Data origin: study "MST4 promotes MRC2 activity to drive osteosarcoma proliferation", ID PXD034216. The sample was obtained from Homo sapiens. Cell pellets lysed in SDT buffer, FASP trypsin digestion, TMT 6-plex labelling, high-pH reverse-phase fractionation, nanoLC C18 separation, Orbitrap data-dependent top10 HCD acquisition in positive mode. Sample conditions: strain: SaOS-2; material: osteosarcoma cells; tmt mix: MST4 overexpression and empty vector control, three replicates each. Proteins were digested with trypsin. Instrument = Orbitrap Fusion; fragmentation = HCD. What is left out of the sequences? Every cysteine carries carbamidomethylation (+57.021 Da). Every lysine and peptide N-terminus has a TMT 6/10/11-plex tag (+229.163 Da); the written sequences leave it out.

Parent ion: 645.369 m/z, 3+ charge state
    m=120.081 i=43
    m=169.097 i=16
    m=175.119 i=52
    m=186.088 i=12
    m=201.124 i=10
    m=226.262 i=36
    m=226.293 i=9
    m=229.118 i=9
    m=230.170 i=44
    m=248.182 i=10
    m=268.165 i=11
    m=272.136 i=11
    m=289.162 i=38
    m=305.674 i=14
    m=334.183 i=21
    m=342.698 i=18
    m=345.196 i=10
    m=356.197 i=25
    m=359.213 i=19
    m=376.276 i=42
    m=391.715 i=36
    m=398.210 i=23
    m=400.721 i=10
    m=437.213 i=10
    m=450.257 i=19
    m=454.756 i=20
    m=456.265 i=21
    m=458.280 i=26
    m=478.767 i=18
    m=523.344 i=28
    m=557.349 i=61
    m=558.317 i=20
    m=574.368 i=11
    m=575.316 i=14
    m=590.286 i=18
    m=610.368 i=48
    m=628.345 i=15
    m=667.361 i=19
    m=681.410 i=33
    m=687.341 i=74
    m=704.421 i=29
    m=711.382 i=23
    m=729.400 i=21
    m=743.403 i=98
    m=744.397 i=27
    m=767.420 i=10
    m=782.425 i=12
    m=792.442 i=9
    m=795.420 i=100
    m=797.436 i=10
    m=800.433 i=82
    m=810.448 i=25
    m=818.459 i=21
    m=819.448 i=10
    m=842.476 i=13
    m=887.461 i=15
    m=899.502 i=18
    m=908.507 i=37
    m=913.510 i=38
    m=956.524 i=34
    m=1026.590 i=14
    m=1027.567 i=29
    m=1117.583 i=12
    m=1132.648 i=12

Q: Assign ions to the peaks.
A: 175.12 y1 | 230.17 intact tag | 268.17 AVP internal | 272.14 y2-H2O | 359.21 b1 | 437.21 PPGGQ internal | 456.27 b2 | 575.32 y5 | 628.35 y6-H2O | 667.36 b5 | 743.40 y7 | 767.42 a6 | 795.42 b6 | 842.48 y8 | 908.51 b7 | 913.51 y9 | 1026.59 y10

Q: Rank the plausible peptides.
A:
* EPPGGQLLAVPAVSVDR (prob. 0.99)